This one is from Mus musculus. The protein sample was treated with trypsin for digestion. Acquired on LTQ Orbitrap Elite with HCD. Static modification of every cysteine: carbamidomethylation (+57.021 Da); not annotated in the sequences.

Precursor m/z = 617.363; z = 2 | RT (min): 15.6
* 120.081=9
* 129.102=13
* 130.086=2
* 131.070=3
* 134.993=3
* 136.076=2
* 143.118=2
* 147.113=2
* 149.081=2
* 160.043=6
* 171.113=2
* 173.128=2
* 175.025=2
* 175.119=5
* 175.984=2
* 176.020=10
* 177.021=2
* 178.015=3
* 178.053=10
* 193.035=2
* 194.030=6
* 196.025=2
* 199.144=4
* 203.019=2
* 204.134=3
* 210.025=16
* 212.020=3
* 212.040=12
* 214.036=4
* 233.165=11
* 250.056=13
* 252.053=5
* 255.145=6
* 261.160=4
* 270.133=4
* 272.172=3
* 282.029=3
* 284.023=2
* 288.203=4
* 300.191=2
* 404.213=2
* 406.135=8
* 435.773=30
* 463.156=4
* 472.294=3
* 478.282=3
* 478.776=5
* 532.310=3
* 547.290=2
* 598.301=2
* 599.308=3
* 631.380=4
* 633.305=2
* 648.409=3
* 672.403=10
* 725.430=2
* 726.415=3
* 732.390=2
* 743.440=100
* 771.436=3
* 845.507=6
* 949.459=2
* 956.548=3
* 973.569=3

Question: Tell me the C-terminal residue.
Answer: K, lysine.

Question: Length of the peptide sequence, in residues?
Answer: A total of 11 residues.

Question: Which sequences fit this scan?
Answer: FLQTIVKAEGK (confident)

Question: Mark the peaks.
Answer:
m/z 120.081: immonium F
m/z 129.102: y1-H2O
m/z 130.086: y1-NH3
m/z 147.113: y1
m/z 204.134: y2
m/z 233.165: a2
m/z 261.160: b2
m/z 404.213: y4
m/z 478.282: y9-H2O^2+
m/z 478.776: y9-NH3^2+
m/z 532.310: y5
m/z 631.380: y6
m/z 845.507: y8
m/z 956.548: y9-NH3
m/z 973.569: y9